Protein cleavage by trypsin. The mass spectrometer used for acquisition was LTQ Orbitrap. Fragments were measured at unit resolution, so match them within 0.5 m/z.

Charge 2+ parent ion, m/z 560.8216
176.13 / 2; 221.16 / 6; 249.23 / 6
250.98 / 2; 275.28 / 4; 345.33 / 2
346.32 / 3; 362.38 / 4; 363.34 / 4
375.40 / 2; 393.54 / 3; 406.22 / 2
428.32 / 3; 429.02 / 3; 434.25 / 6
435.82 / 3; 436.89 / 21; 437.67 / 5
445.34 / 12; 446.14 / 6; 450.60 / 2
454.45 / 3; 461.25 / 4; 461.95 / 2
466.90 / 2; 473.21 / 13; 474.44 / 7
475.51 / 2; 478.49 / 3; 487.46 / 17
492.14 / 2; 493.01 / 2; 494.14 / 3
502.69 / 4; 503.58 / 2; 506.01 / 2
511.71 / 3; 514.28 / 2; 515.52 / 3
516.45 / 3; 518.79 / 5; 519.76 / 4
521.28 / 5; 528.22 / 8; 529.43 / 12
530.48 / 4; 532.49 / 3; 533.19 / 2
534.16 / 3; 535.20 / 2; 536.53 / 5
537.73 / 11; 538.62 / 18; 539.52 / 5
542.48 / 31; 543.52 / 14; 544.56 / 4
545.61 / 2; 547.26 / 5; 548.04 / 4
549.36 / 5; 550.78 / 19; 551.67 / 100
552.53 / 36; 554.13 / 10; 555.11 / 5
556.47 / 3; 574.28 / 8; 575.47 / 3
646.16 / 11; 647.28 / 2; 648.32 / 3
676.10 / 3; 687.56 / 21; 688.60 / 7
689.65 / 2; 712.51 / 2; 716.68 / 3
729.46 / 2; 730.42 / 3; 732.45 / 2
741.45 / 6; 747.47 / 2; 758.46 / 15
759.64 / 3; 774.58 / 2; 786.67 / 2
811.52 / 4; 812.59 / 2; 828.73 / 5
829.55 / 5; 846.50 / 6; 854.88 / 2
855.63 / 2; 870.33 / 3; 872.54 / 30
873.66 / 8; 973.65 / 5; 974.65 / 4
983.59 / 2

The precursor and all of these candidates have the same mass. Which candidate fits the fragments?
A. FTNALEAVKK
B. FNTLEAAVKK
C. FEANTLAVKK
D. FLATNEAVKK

Option A.

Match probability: 0.99
Labelled peaks:
- 275.28: y2
- 445.34: y4
- 574.28: y5
- 687.56: y6
- 758.46: y7
- 872.54: y8
- 436.89: y8²⁺
- 973.65: y9
- 487.46: y9²⁺
- 249.23: b2
- 434.25: b4
- 547.26: b5
- 747.47: b7
- 846.50: b8
- 741.45: y7-NH3
- 529.43: b5-H2O
- 729.46: b7-H2O
- 730.42: b7-NH3
- 221.16: a2
- 406.22: a4
- 551.67: precursor-H2O²⁺
- 530.48: b5-H2O+i
- 575.47: y5+i
- 688.60: y6+i
- 759.64: y7+i
- 873.66: y8+i